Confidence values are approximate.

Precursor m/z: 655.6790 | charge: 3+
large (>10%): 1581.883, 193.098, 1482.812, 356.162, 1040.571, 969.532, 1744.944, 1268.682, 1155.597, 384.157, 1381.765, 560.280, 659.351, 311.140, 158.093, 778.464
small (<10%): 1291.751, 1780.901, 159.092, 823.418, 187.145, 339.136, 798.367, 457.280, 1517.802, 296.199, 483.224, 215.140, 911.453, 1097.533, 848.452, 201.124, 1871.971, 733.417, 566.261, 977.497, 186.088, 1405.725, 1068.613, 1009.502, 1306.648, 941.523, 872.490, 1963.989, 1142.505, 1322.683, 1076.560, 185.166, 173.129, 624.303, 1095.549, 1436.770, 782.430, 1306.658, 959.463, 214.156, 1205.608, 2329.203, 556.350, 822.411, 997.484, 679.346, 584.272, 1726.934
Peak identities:
y8	969.532
y9	1040.571
y10	1155.597
y11	1268.682
y12	1381.765
y13	1482.812
y14	1581.883
y15	1744.944
b2	384.157
b3	483.224
b4	584.272
y15-H2O	1726.934
b4-H2O	566.261
b5-H2O	679.346
a1	193.098
a2	356.162
internal VT-CO	173.129
internal TI-CO	187.145
internal VT	201.124
internal TI	215.140
Sequences that fit:
#1 [Carbamidomethyl]-YYVTIIDAPGHRDFIK | 80%
Neutral mass: 1964.015 Da

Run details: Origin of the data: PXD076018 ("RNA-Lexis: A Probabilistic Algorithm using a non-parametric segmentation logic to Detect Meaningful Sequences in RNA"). Sample organism: Homo sapiens. Proteolytic enzyme: trypsin. The experiment used Orbitrap Exploris 480 as its mass spectrometer. Fragment peaks have been charge-reduced to 1+ wherever their charge could be determined.